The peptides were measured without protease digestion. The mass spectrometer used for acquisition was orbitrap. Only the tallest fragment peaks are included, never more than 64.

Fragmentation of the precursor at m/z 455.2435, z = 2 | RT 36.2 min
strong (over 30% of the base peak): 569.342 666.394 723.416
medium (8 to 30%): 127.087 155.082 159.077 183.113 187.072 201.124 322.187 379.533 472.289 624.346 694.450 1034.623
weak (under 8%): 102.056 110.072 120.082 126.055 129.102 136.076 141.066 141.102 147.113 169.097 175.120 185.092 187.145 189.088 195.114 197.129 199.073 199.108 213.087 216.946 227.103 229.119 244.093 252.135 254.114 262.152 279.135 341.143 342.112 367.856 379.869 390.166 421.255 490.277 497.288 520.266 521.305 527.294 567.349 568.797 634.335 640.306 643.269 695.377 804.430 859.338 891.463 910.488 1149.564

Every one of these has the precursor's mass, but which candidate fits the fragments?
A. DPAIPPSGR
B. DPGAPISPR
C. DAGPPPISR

(C)
Counting the matched b and y ions gives 2 for A, 5 for B and 9 for C.

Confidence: 0.99
Fragment annotation:
int. GP-CO: 127.087
int. GP: 155.082
a2: 159.077
y1: 175.120
int. IS-H2O: 183.113
b2: 187.072
int. PP: 195.114
int. IS: 201.124
b3: 244.093
int. GPP: 252.135
y2: 262.152
b4: 341.143
y4: 472.289
y5: 569.342
y6: 666.394
y7: 723.416